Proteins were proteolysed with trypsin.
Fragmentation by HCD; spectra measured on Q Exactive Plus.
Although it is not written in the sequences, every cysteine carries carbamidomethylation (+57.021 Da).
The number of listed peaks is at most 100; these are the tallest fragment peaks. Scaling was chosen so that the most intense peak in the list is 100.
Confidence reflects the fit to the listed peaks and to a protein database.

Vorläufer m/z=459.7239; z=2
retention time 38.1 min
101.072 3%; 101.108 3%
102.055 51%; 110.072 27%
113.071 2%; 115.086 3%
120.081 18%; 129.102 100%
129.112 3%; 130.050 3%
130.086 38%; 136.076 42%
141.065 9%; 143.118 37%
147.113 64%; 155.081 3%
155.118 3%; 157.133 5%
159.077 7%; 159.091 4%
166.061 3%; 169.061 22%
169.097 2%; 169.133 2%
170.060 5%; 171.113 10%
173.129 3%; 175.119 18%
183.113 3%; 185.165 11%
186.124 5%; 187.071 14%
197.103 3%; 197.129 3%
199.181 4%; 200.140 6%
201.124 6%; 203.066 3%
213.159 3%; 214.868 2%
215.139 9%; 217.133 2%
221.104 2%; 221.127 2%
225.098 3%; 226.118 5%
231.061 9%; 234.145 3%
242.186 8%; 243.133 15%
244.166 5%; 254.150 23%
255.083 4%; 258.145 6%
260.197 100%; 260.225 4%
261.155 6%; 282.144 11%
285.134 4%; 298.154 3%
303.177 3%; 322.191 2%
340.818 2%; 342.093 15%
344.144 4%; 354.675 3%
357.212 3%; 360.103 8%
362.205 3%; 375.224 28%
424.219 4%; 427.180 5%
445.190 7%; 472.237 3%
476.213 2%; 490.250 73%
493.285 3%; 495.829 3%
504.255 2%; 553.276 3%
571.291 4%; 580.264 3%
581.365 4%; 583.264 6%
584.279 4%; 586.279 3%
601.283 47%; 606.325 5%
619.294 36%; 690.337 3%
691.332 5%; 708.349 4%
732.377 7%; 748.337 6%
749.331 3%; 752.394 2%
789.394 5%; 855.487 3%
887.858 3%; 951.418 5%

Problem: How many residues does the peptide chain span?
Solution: 8 amino acid residues.

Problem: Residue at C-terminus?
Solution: K (lysine).

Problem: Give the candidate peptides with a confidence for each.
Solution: EGLEN[+0.9840]DLK
Reliability: secure, 99%

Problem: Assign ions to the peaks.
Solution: 101.11 is imm(K), 102.06 is a1, 129.10 is y1-H2O, 130.09 is y1-NH3, 143.12 is int(GL-CO), 147.11 is y1, 159.08 is a2, 169.06 is b2-H2O, 171.11 is int(GL), 187.07 is b2, 203.07 is int(N[+0.9840]D-CO), 215.14 is int(LE-CO), 231.06 is int(N[+0.9840]D), 242.19 is y2-H2O, 243.13 is int(LE), 260.20 is y2, 282.14 is b3-H2O, 342.09 is int(EN[+0.9840]D-H2O), 344.14 is int(N[+0.9840]DL), 357.21 is y3-H2O, 360.10 is int(EN[+0.9840]D), 375.22 is y3, 472.24 is y4-H2O, 490.25 is y4, 601.28 is y5-H2O, 619.29 is y5, 732.38 is y6, 789.39 is y7

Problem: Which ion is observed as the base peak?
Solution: m/z 260.197 is identified as y2, representing the last 2 residues (LK), charge 1+.